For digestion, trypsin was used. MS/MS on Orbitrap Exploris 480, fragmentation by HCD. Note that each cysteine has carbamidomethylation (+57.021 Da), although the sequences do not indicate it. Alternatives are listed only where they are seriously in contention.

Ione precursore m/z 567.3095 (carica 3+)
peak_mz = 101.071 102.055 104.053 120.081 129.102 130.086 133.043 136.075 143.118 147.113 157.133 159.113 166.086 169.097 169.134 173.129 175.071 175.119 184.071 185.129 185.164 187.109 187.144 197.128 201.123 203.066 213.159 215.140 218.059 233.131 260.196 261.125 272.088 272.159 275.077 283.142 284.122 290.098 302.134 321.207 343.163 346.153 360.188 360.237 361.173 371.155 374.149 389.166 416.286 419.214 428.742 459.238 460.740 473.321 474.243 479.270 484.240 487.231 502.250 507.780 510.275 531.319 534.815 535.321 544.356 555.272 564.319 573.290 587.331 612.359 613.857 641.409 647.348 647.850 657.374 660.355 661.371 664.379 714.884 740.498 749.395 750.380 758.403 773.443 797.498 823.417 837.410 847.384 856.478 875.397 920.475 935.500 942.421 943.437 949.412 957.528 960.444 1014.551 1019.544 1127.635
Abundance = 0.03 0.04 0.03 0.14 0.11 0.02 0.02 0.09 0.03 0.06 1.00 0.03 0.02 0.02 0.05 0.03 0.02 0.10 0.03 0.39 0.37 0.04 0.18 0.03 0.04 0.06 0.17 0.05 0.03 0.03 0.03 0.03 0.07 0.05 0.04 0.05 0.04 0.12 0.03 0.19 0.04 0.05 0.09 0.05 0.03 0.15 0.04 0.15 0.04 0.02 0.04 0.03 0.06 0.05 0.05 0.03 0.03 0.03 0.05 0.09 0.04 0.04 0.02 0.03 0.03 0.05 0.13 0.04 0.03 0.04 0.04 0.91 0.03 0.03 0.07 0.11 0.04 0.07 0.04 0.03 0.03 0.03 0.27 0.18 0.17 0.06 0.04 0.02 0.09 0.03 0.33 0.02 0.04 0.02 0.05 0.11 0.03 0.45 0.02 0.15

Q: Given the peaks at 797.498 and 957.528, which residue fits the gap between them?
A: Peak-to-peak difference 160.030; matches cysteine (C) with carbamidomethylation, residue mass 160.031.

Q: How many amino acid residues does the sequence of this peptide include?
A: Residues: 17.

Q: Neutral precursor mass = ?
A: 1698.907 Da, i.e. (m/z − 1.00728) × 3.

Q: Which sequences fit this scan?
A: ALSDSVIGCGVPALGKR
Confidence in the match: 0.99

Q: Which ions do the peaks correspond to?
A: y(1) at 175.12, y(3) at 360.24, y(4) at 473.32, y(5) at 544.36, y(6) at 641.41, y(6)++ at 321.21, y(8) at 797.50, y(9) at 957.53, y(9)++ at 479.27, y(10) at 1014.55, y(10)++ at 507.78, y(11) at 1127.64, y(11)++ at 564.32, y(12)++ at 613.86, y(13)++ at 657.37, y(14)++ at 714.88, y(15)++ at 758.40, b(2) at 185.13, b(3) at 272.16, b(6) at 573.29, b(10) at 960.44, y(15)-H2O++ at 749.40, b(6)-H2O at 555.27, a(2) at 157.13, int(SV-CO) at 159.11, int(PA) at 169.10, int(VP-CO) at 169.13, int(LS-CO) at 173.13, int(SD-CO) at 175.07, int(SV) at 187.11, int(VP) at 197.13, int(LS) at 201.12, int(SD) at 203.07, int(GC) at 218.06, int(SDS-H2O) at 272.09, int(DSV-H2O) at 284.12, int(SDS) at 290.10, int(DSV) at 302.13, int(GCGV) at 374.15, int(SDSV) at 389.17, imm C(cam) at 133.04
Likely co-fragmented peptide: LVM[Oxidation]IEDGVLK, 2+, precursor 566.82. Ions: y(1) at 147.11, b(2) at 213.16, y(2) at 260.20, y(4) at 416.29, y(6) at 660.36, y(7) at 773.44, y(8) at 920.48, y(9) at 1019.54